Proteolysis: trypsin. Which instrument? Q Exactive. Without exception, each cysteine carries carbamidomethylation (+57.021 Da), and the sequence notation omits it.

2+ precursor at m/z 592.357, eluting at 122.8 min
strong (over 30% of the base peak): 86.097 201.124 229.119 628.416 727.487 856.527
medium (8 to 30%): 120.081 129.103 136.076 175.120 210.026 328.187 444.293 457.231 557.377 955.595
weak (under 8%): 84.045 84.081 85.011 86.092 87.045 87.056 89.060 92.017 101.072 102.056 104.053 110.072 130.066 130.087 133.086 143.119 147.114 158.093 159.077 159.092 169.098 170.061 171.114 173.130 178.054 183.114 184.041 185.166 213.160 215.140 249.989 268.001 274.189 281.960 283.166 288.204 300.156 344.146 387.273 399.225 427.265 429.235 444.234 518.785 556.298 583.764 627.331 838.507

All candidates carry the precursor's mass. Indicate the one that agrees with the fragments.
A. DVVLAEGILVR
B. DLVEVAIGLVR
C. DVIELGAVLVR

Answer: B
Count of matched b and y ions: 5 for A, 14 for B and 9 for C.

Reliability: confident, 99%
Identified fragments: 84.045 -> imm(E-H2O); 86.097 -> imm(L/I); 102.056 -> imm(E); 143.119 -> int(VA-CO); 158.093 -> y1-NH3+; 171.114 -> int(VA); 175.120 -> y1+; 185.166 -> int(LV-CO); 201.124 -> a2+; 213.160 -> int(LV); 229.119 -> b2+; 274.189 -> y2+; 300.156 -> int(EVA); 328.187 -> b3+; 387.273 -> y3+; 399.225 -> int(VEVA); 427.265 -> y4-NH3+; 429.235 -> a4+; 444.293 -> y4+; 457.231 -> b4+; 556.298 -> b5+; 557.377 -> y5+; 627.331 -> b6+; 628.416 -> y6+; 727.487 -> y7+; 856.527 -> y8+; 955.595 -> y9+